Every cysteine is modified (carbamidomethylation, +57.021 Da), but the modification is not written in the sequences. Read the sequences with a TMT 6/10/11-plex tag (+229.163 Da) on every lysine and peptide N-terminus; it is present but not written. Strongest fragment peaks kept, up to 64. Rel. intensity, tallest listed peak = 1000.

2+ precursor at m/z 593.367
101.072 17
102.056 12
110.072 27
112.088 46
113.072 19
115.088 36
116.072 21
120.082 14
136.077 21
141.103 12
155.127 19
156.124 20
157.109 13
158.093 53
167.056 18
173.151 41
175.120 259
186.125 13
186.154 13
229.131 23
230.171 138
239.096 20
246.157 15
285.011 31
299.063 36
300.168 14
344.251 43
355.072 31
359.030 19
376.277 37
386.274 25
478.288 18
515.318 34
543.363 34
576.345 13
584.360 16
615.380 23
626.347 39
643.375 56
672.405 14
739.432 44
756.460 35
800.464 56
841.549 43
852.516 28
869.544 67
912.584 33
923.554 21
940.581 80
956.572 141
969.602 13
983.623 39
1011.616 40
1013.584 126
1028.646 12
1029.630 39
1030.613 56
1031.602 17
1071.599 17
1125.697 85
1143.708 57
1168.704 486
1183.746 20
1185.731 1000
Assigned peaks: 175.120 [y1 +R]; 246.157 [y2 +A]; 543.363 [y5 +LLA]; 672.405 [y6 +E]; 800.464 [y7 +Q]; 386.274 [b1 +R]; 643.375 [b3 +QE]; 756.460 [b4 +L]; 869.544 [b5 +L]; 940.581 [b6 +A]; 1011.616 [b7 +A]; 157.109 [y1-H2O]; 158.093 [y1-NH3]; 229.131 [y2-NH3]; 300.168 [y3-NH3]; 626.347 [b3-NH3]; 739.432 [b4-NH3]; 852.516 [b5-NH3]; 923.554 [b6-NH3]; 615.380 [a3]; 841.549 [a5]; 912.584 [a6]; 983.623 [a7]; 584.360 [p-H2O²⁺]; 1185.731 [p]; 101.072 [imm. Q]; 102.056 [imm. E]; 112.088 [imm. R-NH3]; 230.171 [cleaved tag]
Best candidate: RQELLAAR
Posterior probability: 99%
Close rivals: -
Elemental formula: C48[13C]4H93N16[15N]O14
Monoisotopic mass: 1184.7192 Da
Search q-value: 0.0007
From protein: Malate synthase (aceB, Q0K9K7)
Position in protein: 42-49
Organism: Cupriavidus necator
Stretches of unproven order: none

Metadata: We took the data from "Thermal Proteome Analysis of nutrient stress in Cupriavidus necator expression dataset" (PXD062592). The analysed material came from Cupriavidus necator H16. Recorded for this sample: strain: H16; material: cells. The proteins had been digested by trypsin. Measurements were performed with Q Exactive as the instrument. Charge deconvolution was applied to those fragments whose charge was readable.